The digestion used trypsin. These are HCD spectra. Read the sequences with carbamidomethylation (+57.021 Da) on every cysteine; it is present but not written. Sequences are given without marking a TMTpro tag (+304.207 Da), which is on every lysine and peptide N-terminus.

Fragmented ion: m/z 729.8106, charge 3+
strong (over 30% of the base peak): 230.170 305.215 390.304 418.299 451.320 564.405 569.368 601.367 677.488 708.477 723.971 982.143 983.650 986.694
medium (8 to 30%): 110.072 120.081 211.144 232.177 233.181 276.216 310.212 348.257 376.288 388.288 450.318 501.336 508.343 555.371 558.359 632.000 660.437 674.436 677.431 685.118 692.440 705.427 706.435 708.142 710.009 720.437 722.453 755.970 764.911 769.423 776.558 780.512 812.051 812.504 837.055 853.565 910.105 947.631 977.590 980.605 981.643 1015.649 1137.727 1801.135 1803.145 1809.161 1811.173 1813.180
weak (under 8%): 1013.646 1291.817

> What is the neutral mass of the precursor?
Subtract 1.00728 from the m/z and multiply the result by 3: 2186.410 Da.

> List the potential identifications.
1. LM[Oxidation]GFKPLVLLK, near certain

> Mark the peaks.
ion	m/z
y1	451.320
p-CH4SO+++	708.477
y6	986.694
y3	677.488
b1	418.299
y2	564.405
whole tag	305.215
a1	390.304
b5++	601.367
y4	776.558
b8++	755.970
b7++	706.435
b4-CH4SO	705.427
b2-CH4SO	501.336
y9++	812.051
b3-CH4SO	558.359
b5-CH4SO	1137.727
b4	769.423
imm F	120.081
int(PLV)	310.212
int(FKP)	677.431

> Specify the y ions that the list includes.
y1, y2, y3, y4, y6 and y9.

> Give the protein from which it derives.
X-ray repair cross-complementing protein 6 (XRCC6, P12956, Homo sapiens), residues 347 to 357.